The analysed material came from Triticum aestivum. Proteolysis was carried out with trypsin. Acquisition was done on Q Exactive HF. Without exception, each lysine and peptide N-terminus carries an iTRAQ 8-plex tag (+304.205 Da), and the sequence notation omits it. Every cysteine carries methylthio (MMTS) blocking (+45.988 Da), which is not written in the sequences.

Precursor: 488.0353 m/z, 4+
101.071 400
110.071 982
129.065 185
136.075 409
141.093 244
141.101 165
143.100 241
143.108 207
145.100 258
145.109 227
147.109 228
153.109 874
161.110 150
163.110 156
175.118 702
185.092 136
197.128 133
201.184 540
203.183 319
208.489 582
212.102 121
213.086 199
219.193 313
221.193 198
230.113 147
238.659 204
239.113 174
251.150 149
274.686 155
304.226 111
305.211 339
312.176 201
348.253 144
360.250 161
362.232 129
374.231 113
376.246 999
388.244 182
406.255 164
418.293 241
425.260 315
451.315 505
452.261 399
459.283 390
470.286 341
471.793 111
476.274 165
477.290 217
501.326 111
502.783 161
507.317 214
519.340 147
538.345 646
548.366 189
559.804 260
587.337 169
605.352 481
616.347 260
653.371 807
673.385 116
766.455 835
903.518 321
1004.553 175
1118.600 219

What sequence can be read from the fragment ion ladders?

The precursor appears at m/z 488.0353 with charge 4+; its neutral mass is 1948.112 Da.

y series | from C-terminus | start H2O + H+ (19.018):
y1 175.118: +156.100 = R
y2 312.176: +137.058 = H
y3 425.260: +113.084 = L/I
y4 538.345: +113.085 = L/I
y5 653.371: +115.026 = D
y6 766.455: +113.084 = L/I
y7 903.518: +137.063 = H
y8 1004.553: +101.035 = T
y9 1118.600: +114.047 = N
What is left from the last y ion to MH+: 830.52 = unidentified residues

Take a proton (1.007) as the start and read the b series from the N-terminus:
b1 376.246: +375.239 = A with the terminal +304.21
b2 477.290: +101.044 = T
b3 605.352: +128.062 = Q

The complement of y 1118.600 lies 226.17 from b 605.352: a mass that would fit L/I + L/I

That gives ATQ[226.17 Da]NTHLDLLHR; these steps do not settle the rest. Leu and Ile weigh the same, so both are written L.

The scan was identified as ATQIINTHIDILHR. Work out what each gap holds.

Gap 226.17 -> II (226.168)
Total: 1948.116 Da calculated, 1948.112 Da from the precursor.

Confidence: near certain
Marked peaks: 175.12 y1; 312.18 y2; 425.26 y3; 538.35 y4; 653.37 y5; 766.46 y6; 903.52 y7; 452.26 y7(2+); 1004.55 y8; 502.78 y8(2+); 1118.60 y9; 559.80 y9(2+); 616.35 y10(2+); 376.25 b1; 477.29 b2; 605.35 b3; 459.28 b2-18; 587.34 b3-18; 348.25 a1; 212.10 int TQ-18; 230.11 int TQ; 239.11 int TH; 251.15 int HI; 101.07 Imm-Q; 110.07 Imm-H; 305.21 tag ion